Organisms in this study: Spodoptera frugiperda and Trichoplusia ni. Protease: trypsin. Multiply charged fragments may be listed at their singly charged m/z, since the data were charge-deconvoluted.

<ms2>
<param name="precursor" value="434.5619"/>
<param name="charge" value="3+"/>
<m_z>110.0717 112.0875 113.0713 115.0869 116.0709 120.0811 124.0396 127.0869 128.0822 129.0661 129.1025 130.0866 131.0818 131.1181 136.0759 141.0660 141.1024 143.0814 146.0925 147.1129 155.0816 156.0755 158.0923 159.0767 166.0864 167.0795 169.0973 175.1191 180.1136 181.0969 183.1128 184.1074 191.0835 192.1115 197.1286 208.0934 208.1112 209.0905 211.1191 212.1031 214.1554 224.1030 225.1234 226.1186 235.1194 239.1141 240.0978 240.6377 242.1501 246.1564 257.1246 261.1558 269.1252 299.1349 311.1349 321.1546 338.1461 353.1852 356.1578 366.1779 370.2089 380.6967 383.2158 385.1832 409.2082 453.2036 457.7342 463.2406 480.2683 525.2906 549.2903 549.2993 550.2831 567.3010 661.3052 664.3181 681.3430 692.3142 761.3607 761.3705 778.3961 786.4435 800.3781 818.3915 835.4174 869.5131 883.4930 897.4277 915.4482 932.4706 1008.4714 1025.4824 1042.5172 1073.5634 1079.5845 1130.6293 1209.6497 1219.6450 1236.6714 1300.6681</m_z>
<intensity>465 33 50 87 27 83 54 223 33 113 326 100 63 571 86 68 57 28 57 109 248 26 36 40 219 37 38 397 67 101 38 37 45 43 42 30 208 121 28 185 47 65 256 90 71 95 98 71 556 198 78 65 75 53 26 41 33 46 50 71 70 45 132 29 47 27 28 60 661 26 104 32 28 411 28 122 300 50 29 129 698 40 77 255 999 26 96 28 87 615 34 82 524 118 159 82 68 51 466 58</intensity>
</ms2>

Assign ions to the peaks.
175.1191 = y1 +R; 246.1564 = y2 +A; 383.2158 = y3 +H; 192.1115 = y3++; 480.2683 = y4 +P; 240.6377 = y4++; 567.3010 = y5 +S; 681.3430 = y6 +N; 778.3961 = y7 +P; 835.4174 = y8 +G; 932.4706 = y9 +P; 242.1501 = b2 +LQ; 370.2089 = b3 +Q; 158.0923 = y1-NH3; 463.2406 = y4-NH3; 549.2903 = y5-H2O; 664.3181 = y6-NH3; 761.3705 = y7-NH3; 380.6967 = y7-H2O++; 818.3915 = y8-NH3; 409.2082 = y8-H2O++; 915.4482 = y9-NH3; 457.7342 = y9-H2O++; 1042.5172 = y10-H2O; 225.1234 = b2-NH3; 353.1852 = b3-NH3; 214.1554 = a2; 127.0869 = int. PG-CO; 155.0816 = int. PG; 184.1074 = int. PN-CO; 212.1031 = int. PN; 226.1186 = int. QP; 235.1194 = int. PH; 257.1246 = int. QQ; 269.1252 = int. GPN; 299.1349 = int. PNS; 356.1578 = int. GPNS; 366.1779 = int. PGPN; 110.0717 = Imm-H; 112.0875 = Imm-R-NH3

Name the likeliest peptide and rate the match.
LQQPGPNSPHAR
ID confidence: confident, 99%